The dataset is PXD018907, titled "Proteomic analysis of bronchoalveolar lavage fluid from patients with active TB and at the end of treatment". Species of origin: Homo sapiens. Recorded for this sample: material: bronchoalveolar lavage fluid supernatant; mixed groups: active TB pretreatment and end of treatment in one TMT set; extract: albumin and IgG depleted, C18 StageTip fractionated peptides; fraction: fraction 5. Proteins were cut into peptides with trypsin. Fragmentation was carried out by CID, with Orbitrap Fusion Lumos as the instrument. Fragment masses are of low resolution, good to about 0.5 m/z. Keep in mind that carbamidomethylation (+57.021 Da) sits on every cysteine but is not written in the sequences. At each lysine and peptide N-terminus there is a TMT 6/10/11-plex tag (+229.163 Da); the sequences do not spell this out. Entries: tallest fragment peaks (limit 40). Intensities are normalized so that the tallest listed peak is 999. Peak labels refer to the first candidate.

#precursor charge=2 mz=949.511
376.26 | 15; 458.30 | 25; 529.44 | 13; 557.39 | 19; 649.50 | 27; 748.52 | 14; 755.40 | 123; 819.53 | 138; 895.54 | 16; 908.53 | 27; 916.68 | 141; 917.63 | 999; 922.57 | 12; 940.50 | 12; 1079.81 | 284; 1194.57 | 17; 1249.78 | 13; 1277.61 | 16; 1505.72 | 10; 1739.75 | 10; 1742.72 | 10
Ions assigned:
376.26	y1 +K
649.50	y3 +CL
748.52	y4 +V
895.54	y5 +F
1079.81	y7 +PS
458.30	b2 +VE
557.39	b3 +V
819.53	b5 +M(+15.99)D
916.68	b6 +P
1249.78	b9 +SFV
529.44	a3
What it could be:
* VEVM(+15.99)DPSFVCLK - 99%
Chemical formula: C79[13C]8H142N16[15N]2O24S2
Calculated mass: 1897.0095 Da
Explained intensity: 36%
Bonds covered: 8 of 11
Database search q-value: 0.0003
Protein's organism: Homo sapiens